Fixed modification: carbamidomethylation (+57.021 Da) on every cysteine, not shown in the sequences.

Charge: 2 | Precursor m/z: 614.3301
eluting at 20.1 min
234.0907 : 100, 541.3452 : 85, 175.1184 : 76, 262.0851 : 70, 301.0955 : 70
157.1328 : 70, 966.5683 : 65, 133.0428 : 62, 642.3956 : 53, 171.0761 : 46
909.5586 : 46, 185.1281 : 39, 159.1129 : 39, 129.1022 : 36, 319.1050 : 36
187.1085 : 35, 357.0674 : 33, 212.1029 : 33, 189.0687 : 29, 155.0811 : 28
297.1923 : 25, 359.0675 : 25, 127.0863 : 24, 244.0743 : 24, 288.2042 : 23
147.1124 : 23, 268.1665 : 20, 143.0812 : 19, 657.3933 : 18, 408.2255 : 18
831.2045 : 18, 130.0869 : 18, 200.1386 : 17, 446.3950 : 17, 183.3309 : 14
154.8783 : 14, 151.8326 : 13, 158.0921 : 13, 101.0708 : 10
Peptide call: CTGPGLTPGLVR
Confidence: high
Mods: only the fixed ones
Error: +1.2 ppm
Stretches of unproven order: C1-T2, P4-L6, P8-V11
Marked peaks: 234.0907 (a(2)), 541.3452 (y(5)), 175.1184 (y(1)), 262.0851 (b(2)), 301.0955 (b(3)-18), 966.5683 (y(10)), 133.0428 (a(1)), 642.3956 (y(6)), 909.5586 (y(9)), 319.1050 (b(3)), 212.1029 (int. GPG), 155.0811 (int. GP), 127.0863 (int. GP-28), 244.0743 (b(2)-18), 268.1665 (int. PGL), 158.0921 (y(1)-17)

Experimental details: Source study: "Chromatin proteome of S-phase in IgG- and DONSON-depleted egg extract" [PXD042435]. In terms of species, the sample is from Xenopus laevis. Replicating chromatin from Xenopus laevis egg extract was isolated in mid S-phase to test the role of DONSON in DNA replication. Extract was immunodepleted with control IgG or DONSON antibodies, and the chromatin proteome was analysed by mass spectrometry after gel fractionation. The sample: material: egg extract replicating chromatin; fraction: band 03. Cleavage enzyme: trypsin. Measurements were performed with Orbitrap Fusion Lumos as the instrument.